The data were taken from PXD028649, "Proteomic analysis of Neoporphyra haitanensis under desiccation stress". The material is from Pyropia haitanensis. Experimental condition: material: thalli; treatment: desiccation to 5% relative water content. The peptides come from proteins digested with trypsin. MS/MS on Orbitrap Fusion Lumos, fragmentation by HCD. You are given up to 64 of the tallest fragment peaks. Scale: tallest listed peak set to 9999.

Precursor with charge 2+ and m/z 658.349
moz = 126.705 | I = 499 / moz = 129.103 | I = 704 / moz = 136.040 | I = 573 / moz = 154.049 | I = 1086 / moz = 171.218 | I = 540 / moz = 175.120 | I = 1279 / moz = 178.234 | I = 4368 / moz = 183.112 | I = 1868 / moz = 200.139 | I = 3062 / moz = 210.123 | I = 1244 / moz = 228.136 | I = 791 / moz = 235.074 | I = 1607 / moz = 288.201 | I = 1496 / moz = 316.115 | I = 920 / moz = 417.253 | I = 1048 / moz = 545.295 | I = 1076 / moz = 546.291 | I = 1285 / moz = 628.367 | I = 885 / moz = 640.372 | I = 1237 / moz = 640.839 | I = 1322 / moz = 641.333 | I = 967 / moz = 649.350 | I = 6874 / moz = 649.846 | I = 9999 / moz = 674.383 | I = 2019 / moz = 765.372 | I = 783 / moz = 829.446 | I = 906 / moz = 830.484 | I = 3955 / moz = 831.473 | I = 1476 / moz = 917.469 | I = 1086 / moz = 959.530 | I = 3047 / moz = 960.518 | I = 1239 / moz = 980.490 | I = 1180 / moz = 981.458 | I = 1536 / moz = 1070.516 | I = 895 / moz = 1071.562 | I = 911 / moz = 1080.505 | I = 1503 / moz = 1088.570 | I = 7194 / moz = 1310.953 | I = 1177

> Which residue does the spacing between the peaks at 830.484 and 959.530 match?
Observed difference: 129.046. Matching residue: glutamate (E). Residue mass: 129.043.

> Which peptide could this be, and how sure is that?
- QVEEGVKEELR: 99%

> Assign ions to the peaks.
175.120 -> y1 | 288.201 -> y2 | 417.253 -> y3 | 546.291 -> y4 | 674.383 -> y5 | 830.484 -> y7 | 959.530 -> y8 | 1088.570 -> y9 | 228.136 -> b2 | 210.123 -> b2-18 | 200.139 -> a2 | 649.350 -> prec-18(2+) | 649.846 -> prec-17(2+) | 316.115 -> internal-EEG

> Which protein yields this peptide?
Uncharacterized protein (I4F81_003829, A0ACC3BU13, Pyropia yezoensis), residues 272 to 282.

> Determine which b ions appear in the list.
b2.